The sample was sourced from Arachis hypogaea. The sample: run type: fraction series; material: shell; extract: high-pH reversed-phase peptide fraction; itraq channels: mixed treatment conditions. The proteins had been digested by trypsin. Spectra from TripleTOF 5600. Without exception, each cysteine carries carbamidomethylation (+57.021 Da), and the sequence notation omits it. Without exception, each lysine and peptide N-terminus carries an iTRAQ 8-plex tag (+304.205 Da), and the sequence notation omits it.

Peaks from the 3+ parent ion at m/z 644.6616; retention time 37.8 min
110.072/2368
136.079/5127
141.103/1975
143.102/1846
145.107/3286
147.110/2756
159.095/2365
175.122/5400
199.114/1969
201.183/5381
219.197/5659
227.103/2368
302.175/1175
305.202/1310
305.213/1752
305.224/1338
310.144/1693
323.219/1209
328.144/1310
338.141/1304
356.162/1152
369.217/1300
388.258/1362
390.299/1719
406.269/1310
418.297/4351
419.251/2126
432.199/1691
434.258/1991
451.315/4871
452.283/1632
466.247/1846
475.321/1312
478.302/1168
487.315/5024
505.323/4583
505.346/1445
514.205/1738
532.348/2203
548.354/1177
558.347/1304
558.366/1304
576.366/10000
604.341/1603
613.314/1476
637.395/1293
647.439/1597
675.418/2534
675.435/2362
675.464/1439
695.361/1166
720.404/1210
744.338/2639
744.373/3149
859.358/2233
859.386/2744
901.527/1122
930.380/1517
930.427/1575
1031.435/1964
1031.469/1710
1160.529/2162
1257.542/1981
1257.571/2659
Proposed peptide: LSAVPETADMFYQR
Conf.: 0.99
Mods: only the fixed ones
Elemental formula: C79[13C]7H134N21[15N]O26S
Monoisotopic mass: 1930.9766 Da
Explained intensity: 41%
Backbone bonds with an ion: 12 of 13
Order not shown by the fragments: Y12-Q13
Peak labels:
- 136.079: immonium Y
- 175.122: y1
- 305.213: whole tag
- 390.299: a1
- 418.297: b1
- 466.247: y3
- 487.315: b2-H2O
- 505.323: b2
- 558.347: b3-H2O
- 576.366: b3
- 613.314: y4
- 647.439: a4
- 675.435: b4
- 744.338: y5
- 859.386: y6
- 901.527: b6
- 930.427: y7
- 1031.469: y8
- 1160.529: y9
- 1257.571: y10